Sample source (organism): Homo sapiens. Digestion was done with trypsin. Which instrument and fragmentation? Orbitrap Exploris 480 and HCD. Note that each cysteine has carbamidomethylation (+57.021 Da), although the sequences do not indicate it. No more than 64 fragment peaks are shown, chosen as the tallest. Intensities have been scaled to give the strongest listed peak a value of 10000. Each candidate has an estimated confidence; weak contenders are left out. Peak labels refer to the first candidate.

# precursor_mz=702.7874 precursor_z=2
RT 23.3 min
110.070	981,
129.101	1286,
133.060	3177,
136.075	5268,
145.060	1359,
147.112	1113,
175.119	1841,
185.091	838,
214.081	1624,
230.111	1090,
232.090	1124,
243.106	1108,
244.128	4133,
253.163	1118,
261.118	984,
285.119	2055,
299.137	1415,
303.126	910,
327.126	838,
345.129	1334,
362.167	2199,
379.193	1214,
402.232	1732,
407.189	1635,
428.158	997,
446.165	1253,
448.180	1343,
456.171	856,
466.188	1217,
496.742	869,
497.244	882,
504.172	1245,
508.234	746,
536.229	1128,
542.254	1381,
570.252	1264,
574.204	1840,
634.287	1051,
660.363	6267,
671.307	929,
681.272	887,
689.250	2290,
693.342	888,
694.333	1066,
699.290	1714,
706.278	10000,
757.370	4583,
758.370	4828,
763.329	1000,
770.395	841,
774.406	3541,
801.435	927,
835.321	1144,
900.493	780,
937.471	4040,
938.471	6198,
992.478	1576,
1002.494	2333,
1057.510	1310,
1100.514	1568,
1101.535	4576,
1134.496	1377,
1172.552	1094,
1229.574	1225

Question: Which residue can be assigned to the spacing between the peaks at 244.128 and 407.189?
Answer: The distance between the peaks is 163.061, which fits the residue mass of tyrosine (Y), 163.063.

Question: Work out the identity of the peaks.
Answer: {"y6": 706.28, "imm. Y": 136.08, "b3": 244.13, "y1": 133.06, "y6-NH3": 689.25, "y3": 362.17, "b6": 699.29, "b4": 407.19, "a5": 542.25, "b2": 145.06, "b5": 570.25, "internal PSCT": 446.17, "a4": 379.19, "y7": 835.32, "y2-H2O": 243.11, "y2": 261.12, "internal YYE": 456.17}

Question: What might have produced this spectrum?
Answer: SGVYYEPSCTQN [99%]

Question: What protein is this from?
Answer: Cathepsin S (CTSS, P25774), residues 264 to 275.

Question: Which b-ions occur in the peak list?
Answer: b2, b3, b4, b5 and b6.

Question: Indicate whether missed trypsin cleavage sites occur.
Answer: None were missed.